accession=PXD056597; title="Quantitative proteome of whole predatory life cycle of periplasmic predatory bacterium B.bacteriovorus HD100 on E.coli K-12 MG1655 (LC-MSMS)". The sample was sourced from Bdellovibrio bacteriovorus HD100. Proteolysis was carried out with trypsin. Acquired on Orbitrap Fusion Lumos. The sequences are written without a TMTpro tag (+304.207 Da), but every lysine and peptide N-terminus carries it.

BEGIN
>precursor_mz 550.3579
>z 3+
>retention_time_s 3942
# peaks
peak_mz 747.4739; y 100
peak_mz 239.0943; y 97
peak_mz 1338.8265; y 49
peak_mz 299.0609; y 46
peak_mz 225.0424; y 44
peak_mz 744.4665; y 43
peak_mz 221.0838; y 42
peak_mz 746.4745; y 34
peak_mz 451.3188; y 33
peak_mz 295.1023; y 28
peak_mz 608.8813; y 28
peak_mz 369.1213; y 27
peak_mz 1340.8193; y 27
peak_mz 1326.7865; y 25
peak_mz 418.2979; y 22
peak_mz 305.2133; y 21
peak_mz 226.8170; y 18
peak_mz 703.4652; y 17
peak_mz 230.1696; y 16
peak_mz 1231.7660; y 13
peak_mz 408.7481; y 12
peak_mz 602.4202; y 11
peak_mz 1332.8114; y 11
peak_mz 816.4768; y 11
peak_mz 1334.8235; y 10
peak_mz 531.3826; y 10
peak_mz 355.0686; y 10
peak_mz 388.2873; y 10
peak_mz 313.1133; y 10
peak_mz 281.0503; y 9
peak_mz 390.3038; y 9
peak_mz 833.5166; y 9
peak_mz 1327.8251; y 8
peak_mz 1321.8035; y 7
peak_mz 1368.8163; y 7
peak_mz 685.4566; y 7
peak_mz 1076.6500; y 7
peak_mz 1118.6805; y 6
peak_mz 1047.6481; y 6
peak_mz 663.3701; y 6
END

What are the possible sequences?
ILATLPERK [99%]

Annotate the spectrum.
y1+ +K: 451.3188
y4+ +PER: 833.5166
y6+ +TL: 1047.6481
y7+ +A: 1118.6805
y8+ +L: 1231.7660
b1+ +I: 418.2979
b2+ +L: 531.3826
b3+ +A: 602.4202
b4+ +T: 703.4652
y4-NH3++: 408.7481
b4-H2O+: 685.4566
a1+: 390.3038
intact tag: 305.2133